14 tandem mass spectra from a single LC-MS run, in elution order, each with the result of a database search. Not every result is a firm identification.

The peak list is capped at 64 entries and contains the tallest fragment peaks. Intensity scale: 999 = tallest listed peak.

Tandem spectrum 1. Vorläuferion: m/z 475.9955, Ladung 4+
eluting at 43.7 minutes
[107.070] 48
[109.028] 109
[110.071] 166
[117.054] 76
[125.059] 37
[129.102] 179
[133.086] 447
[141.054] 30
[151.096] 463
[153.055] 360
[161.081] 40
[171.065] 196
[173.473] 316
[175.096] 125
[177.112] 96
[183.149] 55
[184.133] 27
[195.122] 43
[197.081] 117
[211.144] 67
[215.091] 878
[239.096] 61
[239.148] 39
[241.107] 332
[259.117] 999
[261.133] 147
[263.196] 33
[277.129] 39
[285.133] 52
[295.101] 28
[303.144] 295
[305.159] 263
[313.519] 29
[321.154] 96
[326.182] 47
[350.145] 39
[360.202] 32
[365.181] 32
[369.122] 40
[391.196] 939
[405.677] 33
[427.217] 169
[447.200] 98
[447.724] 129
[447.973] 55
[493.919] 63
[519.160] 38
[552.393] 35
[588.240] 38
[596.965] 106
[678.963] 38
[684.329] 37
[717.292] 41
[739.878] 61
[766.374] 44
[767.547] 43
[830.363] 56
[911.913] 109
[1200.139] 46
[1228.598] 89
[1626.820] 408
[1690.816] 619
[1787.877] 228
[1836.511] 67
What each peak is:
110.071	imm(H)
183.149	a2
211.144	b2
326.182	y3
350.145	y6-18(2+)
447.724	y16(4+)
447.973	y16(4+) 13C
588.240	y5
717.292	y6
739.878	y13(2+)
766.374	y7-64
830.363	y7
1228.598	y11
1626.820	y15-64
1690.816	y15
1787.877	y16
Call: LPPDHLNGVKLEM(+15.99)DGHL (90%)
Chemical formula: C83H133N23O26S
Bonds covered: 8 of 16
Protein: 45 kDa calcium-binding protein (SDF4, Q9BRK5)
Order not shown by the fragments: P3-D4, H5-L6, N7-K10, M13-D14, G15-L17

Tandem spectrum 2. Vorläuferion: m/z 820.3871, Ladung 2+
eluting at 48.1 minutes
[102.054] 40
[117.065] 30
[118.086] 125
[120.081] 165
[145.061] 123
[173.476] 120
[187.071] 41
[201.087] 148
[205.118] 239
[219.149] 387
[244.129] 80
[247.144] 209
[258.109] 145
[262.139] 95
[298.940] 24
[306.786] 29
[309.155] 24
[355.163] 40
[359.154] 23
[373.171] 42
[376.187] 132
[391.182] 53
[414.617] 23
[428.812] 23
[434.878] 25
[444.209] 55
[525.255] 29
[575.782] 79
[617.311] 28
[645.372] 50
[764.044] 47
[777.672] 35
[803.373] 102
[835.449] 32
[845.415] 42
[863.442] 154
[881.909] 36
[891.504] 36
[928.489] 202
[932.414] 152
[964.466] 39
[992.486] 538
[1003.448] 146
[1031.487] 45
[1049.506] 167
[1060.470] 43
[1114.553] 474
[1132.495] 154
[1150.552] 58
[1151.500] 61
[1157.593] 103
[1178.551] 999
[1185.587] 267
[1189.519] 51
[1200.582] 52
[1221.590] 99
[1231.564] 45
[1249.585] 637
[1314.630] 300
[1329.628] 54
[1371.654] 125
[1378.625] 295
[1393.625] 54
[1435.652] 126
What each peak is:
102.054	imm(E)
117.065	int(GS-28)
118.086	y1
120.081	imm(F)
145.061	int(GS)
187.071	int(EG)
201.087	int(AE)
205.118	y2
219.149	a2
244.129	y3-18
247.144	b2
258.109	int(AEG)
262.139	y3
373.171	y4-18
376.187	b3
391.182	y4
444.209	y5-18
525.255	b9(2+)
645.372	b5
835.449	a7
863.442	b7
928.489	b8-64
992.486	b8
1031.487	b9-18
1049.506	b9
1114.553	b10-64
1150.552	a10
1151.500	y11
1178.551	b10
1185.587	b11-64
1200.582	y12-64
1221.590	a11
1249.585	b11
1314.630	b12-64
1329.628	y13-64
1371.654	b13-64
1378.625	b12
1393.625	y13
1435.652	b13
Call: FVEIRM(+15.99)AEGEAEGSV (99%)
Chemical formula: C69H110N18O26S
Bonds covered: 12 of 14
Protein: Optineurin (OPTN, Q96CV9)
Order not shown by the fragments: F1-V2, M6-A7

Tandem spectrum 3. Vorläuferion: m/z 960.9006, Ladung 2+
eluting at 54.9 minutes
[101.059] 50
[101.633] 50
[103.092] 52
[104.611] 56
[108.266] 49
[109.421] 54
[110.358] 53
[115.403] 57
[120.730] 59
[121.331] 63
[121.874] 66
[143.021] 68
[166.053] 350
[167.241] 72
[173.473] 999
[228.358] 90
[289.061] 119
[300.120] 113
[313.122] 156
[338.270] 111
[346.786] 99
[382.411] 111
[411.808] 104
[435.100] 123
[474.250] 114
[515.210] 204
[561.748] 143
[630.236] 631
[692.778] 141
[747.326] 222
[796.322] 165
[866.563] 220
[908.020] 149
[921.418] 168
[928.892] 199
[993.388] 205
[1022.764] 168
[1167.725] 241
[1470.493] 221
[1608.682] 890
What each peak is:
166.053	y1
300.120	b3
313.122	y2
515.210	b5
561.748	b11(2+)
630.236	b6
747.326	b14(2+)
796.322	b15-17(2+)
993.388	y8
1608.682	b15
Call: PSDSQDLGQHGLEEDFM(+15.99) (99%)
Chemical formula: C79H117N21O33S
Bonds covered: 8 of 16
Protein: Serglycin (SRGN, P10124)
Order not shown by the fragments: P1-D3, S4-Q5, L7-Q9, H10-G11, L12-E14

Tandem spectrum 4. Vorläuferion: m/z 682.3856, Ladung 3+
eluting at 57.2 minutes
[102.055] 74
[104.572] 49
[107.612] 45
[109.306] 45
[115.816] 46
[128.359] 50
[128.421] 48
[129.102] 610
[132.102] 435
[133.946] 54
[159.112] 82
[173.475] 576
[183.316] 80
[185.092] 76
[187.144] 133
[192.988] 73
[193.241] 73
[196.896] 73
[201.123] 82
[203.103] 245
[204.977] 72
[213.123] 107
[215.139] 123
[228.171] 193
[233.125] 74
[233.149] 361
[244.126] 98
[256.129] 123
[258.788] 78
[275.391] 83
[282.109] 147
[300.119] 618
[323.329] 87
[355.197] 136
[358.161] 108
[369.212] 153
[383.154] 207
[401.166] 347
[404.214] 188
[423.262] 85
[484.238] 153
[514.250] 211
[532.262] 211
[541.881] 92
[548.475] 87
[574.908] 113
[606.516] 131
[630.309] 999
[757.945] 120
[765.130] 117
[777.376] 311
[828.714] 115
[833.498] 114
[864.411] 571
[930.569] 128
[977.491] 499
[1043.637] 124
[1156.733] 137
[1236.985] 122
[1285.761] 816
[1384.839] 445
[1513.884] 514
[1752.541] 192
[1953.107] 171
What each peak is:
102.055	imm(E)
132.102	y1
215.139	y2-18
228.171	b2
233.149	y2
282.109	int(PSD-18)
300.119	int(PSD)
358.161	int(EVE)
401.166	int(PSDT)
514.250	y5-18
532.262	y5
1043.637	b10
1156.733	b11
1285.761	b12
1384.839	b13
1513.884	b14
Call: VKTLTGKTITLEVEPSDTI (90%)
Chemical formula: C90H157N21O32
Bonds covered: 8 of 18
Order not shown by the fragments: V1-K2, T3-T10, P15-D17

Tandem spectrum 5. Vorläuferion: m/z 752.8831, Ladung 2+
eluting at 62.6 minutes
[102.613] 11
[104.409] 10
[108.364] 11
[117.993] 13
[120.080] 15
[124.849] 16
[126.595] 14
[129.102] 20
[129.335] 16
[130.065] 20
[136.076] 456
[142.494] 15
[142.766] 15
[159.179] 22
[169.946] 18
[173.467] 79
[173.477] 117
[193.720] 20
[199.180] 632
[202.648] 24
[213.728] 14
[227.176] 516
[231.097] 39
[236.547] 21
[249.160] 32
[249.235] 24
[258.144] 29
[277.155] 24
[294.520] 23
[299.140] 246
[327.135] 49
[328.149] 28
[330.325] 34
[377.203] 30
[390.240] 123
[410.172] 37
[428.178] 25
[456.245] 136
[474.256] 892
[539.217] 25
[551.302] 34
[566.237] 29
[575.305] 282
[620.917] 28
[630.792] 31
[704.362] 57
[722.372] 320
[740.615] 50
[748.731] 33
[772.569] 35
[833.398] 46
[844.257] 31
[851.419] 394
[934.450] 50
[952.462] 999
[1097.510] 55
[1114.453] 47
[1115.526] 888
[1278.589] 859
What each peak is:
120.080	imm(F)
129.102	y1-18
136.076	imm(Y)
199.180	a2
227.176	b2
231.097	int(TE)
249.160	int(LY-28)
258.144	y2-18
277.155	int(LY)
299.140	int(YY-28)
327.135	int(YY)
328.149	int(PTE)
377.203	y3
390.240	b3
456.245	y4-18
474.256	y4
575.305	y5
630.792	y10-18(2+)
704.362	y6-18
722.372	y6
833.398	y7-18
851.419	y7
934.450	y8-18
952.462	y8
1097.510	y9-18
1115.526	y9
1278.589	y10
Call: LLYYTEFTPTEK (99%)
Chemical formula: C72H105N13O22
Bonds covered: 8 of 11
Protein: Beta-2-microglobulin (B2M, P61769)
Order not shown by the fragments: T10-K12

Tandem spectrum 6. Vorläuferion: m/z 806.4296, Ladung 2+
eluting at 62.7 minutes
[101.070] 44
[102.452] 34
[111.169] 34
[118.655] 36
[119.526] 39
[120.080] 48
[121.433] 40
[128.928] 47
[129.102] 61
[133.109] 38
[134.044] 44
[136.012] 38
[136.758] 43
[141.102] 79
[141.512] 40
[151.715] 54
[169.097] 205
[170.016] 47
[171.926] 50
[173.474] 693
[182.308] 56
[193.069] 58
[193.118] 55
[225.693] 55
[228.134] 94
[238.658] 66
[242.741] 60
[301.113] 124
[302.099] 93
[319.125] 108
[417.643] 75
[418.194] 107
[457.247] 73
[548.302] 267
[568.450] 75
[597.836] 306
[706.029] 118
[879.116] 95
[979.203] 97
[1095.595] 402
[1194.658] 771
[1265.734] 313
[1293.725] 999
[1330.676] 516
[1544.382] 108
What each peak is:
101.070	imm(Q)
120.080	imm(F)
134.044	y1
141.102	a2
169.097	b2
228.134	int(VQ)
301.113	y3-18
302.099	y3-17
319.125	y3
418.194	y4
548.302	b10(2+)
597.836	b11(2+)
1095.595	b10
1194.658	b11
1265.734	a12
1293.725	b12
1330.676	y12
Call: APLPQDRGFLVVQGD (90%)
Chemical formula: C72H114N20O22
Bonds covered: 6 of 14
Protein: Sortilin-related receptor (SORL1, Q92673)
Order not shown by the fragments: A1-P2, P4-L10, Q13-G14

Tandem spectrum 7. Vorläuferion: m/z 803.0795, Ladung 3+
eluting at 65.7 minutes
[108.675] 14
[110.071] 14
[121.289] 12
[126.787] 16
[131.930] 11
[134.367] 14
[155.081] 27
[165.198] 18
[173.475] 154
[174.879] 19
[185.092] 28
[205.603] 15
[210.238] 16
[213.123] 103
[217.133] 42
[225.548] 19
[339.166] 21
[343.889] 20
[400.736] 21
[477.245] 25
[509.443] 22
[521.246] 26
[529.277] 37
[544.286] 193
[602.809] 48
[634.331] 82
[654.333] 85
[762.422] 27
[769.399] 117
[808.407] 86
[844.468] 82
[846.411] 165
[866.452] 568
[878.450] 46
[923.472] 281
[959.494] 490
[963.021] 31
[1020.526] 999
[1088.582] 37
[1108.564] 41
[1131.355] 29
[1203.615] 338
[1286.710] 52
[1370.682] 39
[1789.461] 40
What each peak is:
110.071	imm(H)
155.081	int(PG)
185.092	a2
213.123	y2
339.166	int(PSPG)
477.245	int(PGPPQ)
521.246	int(PAHSGA)
544.286	y5
602.809	y12(2+)
654.333	int(PPQPPH)
769.399	y7
846.411	b9
866.452	y8
923.472	y9
959.494	b10
1020.526	y10
1203.615	b12
Call: DPLPAHSGALPFPSPGPPQPPHPP (90%)
Chemical formula: C113H163N29O30
Bonds covered: 9 of 23
Protein: Tyrosine-protein phosphatase non-receptor type 23 (PTPN23, Q9H3S7)
Order not shown by the fragments: D1-A9, P11-F12, P13-S14, P18-Q19, P20-H22

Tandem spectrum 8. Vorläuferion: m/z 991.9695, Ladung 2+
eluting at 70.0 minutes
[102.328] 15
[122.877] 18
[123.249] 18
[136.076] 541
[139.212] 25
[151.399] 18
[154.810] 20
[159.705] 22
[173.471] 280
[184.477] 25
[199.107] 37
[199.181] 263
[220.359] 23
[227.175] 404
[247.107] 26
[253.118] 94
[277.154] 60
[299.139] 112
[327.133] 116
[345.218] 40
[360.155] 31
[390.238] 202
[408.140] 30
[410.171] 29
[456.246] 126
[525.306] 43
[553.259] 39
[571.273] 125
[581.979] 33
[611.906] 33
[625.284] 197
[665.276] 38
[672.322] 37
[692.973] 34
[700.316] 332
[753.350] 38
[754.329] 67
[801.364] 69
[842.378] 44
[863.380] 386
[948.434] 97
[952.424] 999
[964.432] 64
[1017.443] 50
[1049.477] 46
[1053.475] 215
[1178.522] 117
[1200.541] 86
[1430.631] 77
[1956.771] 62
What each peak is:
136.076	imm(Y)
199.107	int(TP)
199.181	a2
227.175	b2
253.118	y2
277.154	int(LY)
299.139	int(YY-28)
327.133	int(YY)
390.238	b3
408.140	int(DEY)
456.246	int(PTEK)
571.273	int(PTEKD)
625.284	y5
700.316	int(PTEKDE)
754.329	y6
952.424	y8
1053.475	y9
1200.541	y10
1430.631	y12
Call: LLYYTEFTPTEKDEYA (99%)
Chemical formula: C93H131N17O31
Bonds covered: 9 of 15
Protein: Beta-2-microglobulin (B2M, P61769)
Order not shown by the fragments: T5-E6, P9-T10, K12-E14, Y15-A16

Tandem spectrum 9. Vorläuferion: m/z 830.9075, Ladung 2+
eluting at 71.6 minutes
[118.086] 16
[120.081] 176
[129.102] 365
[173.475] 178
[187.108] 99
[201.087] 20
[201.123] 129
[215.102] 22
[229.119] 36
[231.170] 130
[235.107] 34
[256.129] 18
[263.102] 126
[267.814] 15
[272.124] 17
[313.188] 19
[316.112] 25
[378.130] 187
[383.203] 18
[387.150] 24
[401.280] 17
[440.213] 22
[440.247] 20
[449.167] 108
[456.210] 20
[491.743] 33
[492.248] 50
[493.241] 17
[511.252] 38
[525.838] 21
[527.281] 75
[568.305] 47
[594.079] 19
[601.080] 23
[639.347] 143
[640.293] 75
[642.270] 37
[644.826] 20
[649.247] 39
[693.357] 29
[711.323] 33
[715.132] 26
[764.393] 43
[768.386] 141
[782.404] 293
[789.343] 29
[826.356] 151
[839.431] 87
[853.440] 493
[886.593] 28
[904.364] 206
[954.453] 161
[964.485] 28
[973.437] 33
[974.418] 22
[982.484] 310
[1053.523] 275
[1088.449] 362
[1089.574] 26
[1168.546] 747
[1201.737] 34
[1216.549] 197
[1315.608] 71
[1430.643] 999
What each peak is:
118.086	y1
120.081	imm(F)
187.108	a2
201.087	int(AE)
201.123	int(DI-28)
215.102	b2
229.119	int(DI)
231.170	y2
235.107	int(DF-28)
256.129	int(PSA)
263.102	int(DF)
272.124	int(SPS)
313.188	int(KPS)
316.112	int(EAD)
378.130	int(DFD)
387.150	int(AEAD)
440.213	int(PSPSA)
440.247	b4
449.167	int(ADFD)
456.210	int(PSAAE)
491.743	b10(2+)
511.252	int(PSPSAA)
527.281	b5
693.357	b7-18
764.393	b8-18
782.404	b8
853.440	b9
982.484	b10
1053.523	b11
1168.546	b12
1315.608	b13
1430.643	b14
Call: DVKPSPSAAEADFDIV (99%)
Chemical formula: C73H113N17O27
Bonds covered: 11 of 15
Protein: Tax1-binding protein 1 (TAX1BP1, Q86VP1)
Order not shown by the fragments: D1-V2, K3-P4, P6-A8

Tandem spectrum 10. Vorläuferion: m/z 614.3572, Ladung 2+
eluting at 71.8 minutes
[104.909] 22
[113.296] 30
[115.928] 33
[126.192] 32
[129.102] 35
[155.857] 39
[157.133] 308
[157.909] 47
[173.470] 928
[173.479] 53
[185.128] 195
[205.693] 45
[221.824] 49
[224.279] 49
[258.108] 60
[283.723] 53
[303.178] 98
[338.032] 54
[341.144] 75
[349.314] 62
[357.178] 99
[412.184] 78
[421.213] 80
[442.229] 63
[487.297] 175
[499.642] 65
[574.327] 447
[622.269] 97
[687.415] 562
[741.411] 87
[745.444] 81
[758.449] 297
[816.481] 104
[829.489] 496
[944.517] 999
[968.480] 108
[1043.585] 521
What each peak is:
157.133	a2
185.128	b2
258.108	int(DAA)
303.178	y2
357.178	int(VDAA)
487.297	y4
574.327	y5
687.415	y6
741.411	b8
758.449	y7
829.489	y8
944.517	y9
1043.585	y10
Call: AIVDAALSALRQ (99%)
Chemical formula: C53H94N16O17
Bonds covered: 8 of 11
Protein: Protein disulfide-isomerase A6 (PDIA6, Q15084)
Order not shown by the fragments: A1-I2, A9-L10, R11-Q12

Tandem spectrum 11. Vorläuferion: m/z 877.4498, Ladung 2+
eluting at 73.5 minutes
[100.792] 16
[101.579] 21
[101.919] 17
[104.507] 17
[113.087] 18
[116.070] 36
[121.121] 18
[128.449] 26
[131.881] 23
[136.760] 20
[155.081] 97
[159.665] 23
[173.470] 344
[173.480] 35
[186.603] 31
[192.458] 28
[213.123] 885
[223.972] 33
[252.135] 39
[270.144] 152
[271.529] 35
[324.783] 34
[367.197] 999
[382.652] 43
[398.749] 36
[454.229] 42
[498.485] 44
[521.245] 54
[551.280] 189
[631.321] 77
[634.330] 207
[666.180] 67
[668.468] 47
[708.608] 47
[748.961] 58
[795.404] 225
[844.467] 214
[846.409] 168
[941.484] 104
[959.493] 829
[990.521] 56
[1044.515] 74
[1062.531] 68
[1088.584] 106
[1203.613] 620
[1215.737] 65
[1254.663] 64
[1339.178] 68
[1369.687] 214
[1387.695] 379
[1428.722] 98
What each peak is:
116.070	y1
155.081	int(PG)
213.123	y2
252.135	y3-18
270.144	y3
367.197	y4
454.229	y5
521.245	int(PAHSGA)
551.280	y6
631.321	b6
795.404	y8
846.409	b9
941.484	b10-18
959.493	b10
1203.613	b12
1369.687	b14-18
1387.695	b14
1428.722	y15
Call: DPLPAHSGALPFPSPGPP (99%)
Chemical formula: C82H120N20O23
Bonds covered: 10 of 17
Protein: Tyrosine-protein phosphatase non-receptor type 23 (PTPN23, Q9H3S7)
Order not shown by the fragments: D1-L3, P4-H6, S7-A9, P11-F12

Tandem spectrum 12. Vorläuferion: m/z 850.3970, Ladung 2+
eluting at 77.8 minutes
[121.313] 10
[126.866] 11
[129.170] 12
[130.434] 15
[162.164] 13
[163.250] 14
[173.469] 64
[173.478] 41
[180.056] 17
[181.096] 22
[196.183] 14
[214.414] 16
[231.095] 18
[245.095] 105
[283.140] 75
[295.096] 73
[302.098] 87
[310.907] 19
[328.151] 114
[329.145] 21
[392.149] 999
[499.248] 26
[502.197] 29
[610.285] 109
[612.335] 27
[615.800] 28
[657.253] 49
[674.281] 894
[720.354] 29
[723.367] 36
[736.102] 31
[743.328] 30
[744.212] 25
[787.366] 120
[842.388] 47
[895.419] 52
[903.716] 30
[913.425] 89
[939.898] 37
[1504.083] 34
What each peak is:
231.095	y2-64
245.095	int(PM(+15.99))
283.140	int(PGQ)
295.096	y2
302.098	b3
328.151	y3-64
329.145	int(DAAA)
392.149	y3
502.197	y4-18
610.285	y6-64
657.253	y6-17
674.281	y6
723.367	y7-64
787.366	y7
842.388	b9
895.419	b10-18
913.425	b10
Call: GDEIGLDAAALPGQPM(+15.99)E (90%)
Chemical formula: C71H114N18O28S
Bonds covered: 6 of 16
Protein: Amino acid transporter heavy chain SLC3A2 (SLC3A2, P08195)
Order not shown by the fragments: G1-E3, I4-A9, P12-Q14, M16-E17

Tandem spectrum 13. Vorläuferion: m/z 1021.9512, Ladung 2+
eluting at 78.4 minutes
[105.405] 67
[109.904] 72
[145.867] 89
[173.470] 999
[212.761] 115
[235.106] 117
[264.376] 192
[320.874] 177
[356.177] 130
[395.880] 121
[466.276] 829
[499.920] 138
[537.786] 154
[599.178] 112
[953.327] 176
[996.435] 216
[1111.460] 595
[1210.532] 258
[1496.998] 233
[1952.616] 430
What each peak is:
235.106	a2
466.276	y4
996.435	y9
1111.460	y10
1210.532	y11
Call: DFDLGDAVVDGENDDPRPP (60%); else other (40%)

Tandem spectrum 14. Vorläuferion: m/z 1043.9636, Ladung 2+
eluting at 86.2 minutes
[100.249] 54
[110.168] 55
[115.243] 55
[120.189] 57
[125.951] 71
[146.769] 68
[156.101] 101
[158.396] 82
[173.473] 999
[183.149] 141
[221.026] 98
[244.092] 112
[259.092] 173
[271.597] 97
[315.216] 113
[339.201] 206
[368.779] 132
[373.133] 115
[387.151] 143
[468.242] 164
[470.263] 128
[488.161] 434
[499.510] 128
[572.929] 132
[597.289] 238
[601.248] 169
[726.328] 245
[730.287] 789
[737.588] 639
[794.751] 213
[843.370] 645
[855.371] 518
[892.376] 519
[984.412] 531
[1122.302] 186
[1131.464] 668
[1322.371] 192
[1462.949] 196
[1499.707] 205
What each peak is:
244.092	b2
259.092	y2-18
339.201	int(PIQ)
373.133	b3
387.151	int(QEE)
468.242	int(PIQE)
488.161	b4
597.289	int(PIQEE)
601.248	b5
726.328	int(PIQEEE)
730.287	b6
843.370	b7
1131.464	y9
Call: NEEDIEIIPIQEEEEEE (90%)
Chemical formula: C87H135N19O40
Bonds covered: 7 of 16
Protein: B-lymphocyte antigen CD20 (MS4A1, P11836)
Order not shown by the fragments: N1-E2, P9-E17

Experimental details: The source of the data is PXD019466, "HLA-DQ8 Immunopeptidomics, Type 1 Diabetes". Species: Homo sapiens. Peptides presented by HLA-DQ8 were immunopurified from one EBV-transformed B lymphoblastoid cell line to identify linear, spliced and modified peptides. The design is a single sample split into HPLC fractions, with no comparison between conditions. Experimental condition: material: B lymphoblastoid cells (EBV-transformed), HLA-DQ8 immunopurified peptides; extract: anti-HLA-DQ immunoaffinity, acid elution. Peptides analyzed as is, no protease digest. For these measurements the instrument was Orbitrap Fusion.